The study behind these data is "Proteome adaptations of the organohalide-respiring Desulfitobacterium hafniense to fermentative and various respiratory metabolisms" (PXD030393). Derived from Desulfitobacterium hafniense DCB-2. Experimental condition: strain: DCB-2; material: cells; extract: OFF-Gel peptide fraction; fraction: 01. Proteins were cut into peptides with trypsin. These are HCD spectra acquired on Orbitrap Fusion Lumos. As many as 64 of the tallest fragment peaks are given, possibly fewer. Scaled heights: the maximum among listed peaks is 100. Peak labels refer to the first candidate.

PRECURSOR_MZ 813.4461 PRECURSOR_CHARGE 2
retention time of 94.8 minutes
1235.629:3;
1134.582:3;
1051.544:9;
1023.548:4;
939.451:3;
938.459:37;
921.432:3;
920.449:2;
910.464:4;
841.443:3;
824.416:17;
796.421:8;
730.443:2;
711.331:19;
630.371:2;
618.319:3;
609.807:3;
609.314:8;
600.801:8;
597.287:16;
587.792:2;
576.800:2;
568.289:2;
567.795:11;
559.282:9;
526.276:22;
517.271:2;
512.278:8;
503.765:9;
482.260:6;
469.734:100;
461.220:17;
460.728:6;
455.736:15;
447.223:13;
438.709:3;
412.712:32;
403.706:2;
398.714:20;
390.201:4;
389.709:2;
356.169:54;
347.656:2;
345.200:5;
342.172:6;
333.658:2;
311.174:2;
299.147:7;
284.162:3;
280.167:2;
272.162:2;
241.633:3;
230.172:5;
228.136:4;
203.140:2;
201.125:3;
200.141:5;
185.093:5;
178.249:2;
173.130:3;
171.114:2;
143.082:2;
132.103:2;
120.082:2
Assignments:
ion	m/z
y1	132.103
internal AA	143.082
internal VA	171.114
internal TV-28	173.130
internal NL-28	200.141
internal TV	201.125
y2	203.140
internal NL	228.136
cleaved tag	230.172
internal TVA	272.162
b1	345.200
b6-18^2	460.728
b6-17^2	461.220
b6^2	469.734
b2	482.260
b7-18^2	517.271
b7^2	526.276
b8-18^2	567.795
b8-17^2	568.289
b8^2	576.800
b3	597.287
b9-18^2	618.319
b4	711.331
a5	796.421
b5	824.416
a6	910.464
b6-18	920.449
b6-17	921.432
b6	938.459
a7	1023.548
b7	1051.544
b8-18	1134.582
b9-18	1235.629
Best candidate: (tmt)-DHDNLNITTVAAL, probability 99%
Modified residues: a TMT 6/10/11-plex tag on the N-terminus
Elemental formula: C67[13C]4H117N18[15N]O24
Calculated monoisotopic mass: 1624.8623 Da
Mass error: +9.4 ppm
Bond coverage: 10 of 12
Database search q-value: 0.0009
Peptide ends: one end was not made by the enzyme